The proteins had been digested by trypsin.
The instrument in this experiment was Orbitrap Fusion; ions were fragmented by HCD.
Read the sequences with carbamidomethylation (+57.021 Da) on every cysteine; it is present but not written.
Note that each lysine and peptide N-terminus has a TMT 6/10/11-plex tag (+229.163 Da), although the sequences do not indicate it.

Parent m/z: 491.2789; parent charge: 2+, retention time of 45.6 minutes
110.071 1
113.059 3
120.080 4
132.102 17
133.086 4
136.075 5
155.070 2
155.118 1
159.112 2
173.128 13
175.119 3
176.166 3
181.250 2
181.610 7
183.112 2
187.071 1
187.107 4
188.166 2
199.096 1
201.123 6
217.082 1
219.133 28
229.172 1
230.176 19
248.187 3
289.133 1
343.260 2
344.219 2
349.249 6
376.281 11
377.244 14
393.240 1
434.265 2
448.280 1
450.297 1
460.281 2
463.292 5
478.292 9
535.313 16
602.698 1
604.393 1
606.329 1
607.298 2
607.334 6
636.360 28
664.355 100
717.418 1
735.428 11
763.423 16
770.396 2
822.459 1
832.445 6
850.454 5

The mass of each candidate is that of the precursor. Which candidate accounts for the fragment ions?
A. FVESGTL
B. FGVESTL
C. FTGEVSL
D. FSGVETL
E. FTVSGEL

It's C: FTGEVSL.

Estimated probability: 0.98
Assigned peaks: {"120.080": "imm(F)", "132.102": "y1", "159.112": "internal VS-CO", "187.071": "internal GE", "187.107": "internal VS", "201.123": "y2-H2O", "219.133": "y2", "349.249": "a1", "377.244": "b1", "450.297": "a2", "460.281": "b2-H2O", "478.292": "b2", "535.313": "b3", "636.360": "a4", "664.355": "b4", "735.428": "a5", "763.423": "b5", "822.459": "a6", "832.445": "b6-H2O", "850.454": "b6"}